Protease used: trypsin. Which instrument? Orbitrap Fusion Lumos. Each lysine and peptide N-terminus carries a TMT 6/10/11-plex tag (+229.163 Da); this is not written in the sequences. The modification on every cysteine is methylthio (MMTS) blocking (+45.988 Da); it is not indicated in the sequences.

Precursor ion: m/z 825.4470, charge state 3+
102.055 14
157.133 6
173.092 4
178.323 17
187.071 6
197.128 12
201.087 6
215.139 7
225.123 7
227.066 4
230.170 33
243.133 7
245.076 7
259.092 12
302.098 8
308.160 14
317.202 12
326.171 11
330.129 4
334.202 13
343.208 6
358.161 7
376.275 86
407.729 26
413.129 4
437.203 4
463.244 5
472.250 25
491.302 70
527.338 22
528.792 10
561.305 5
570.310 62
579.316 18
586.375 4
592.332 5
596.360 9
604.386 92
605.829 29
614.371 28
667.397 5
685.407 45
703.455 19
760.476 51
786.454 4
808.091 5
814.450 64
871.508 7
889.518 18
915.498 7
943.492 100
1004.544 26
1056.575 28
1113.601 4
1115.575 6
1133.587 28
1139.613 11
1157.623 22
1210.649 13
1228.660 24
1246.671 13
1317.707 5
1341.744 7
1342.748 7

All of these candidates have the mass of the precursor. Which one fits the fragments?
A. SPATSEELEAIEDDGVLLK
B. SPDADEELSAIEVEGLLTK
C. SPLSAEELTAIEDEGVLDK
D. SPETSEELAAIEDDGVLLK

Answer: C (SPLSAEELTAIEDEGVLDK).

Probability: 99%
Marked peaks:
imm(E): 102.055
TA internal: 173.092
EG internal: 187.071
LT-H2O internal: 197.128
AE internal: 201.087
LT internal: 215.139
EL-H2O internal: 225.123
ED-H2O internal: 227.066
cleaved tag: 230.170
EL internal: 243.133
ED internal: 245.076
EE internal: 259.092
DEG internal: 302.098
b1: 317.202
AEE internal: 330.129
IED internal: 358.161
y1: 376.275
y2: 491.302
b3: 527.338
y3-H2O: 586.375
b4-H2O: 596.360
y3: 604.386
b4: 614.371
b5-H2O: 667.397
b5: 685.407
y4: 703.455
y5: 760.476
a6: 786.454
b6: 814.450
y6-H2O: 871.508
y6: 889.518
a7: 915.498
b7: 943.492
y7: 1004.544
b8: 1056.575
y8-H2O: 1115.575
y8: 1133.587
b9-H2O: 1139.613
b9: 1157.623
b10-H2O: 1210.649
b10: 1228.660
y9: 1246.671
y10: 1317.707
b11: 1341.744
b11 isotope: 1342.748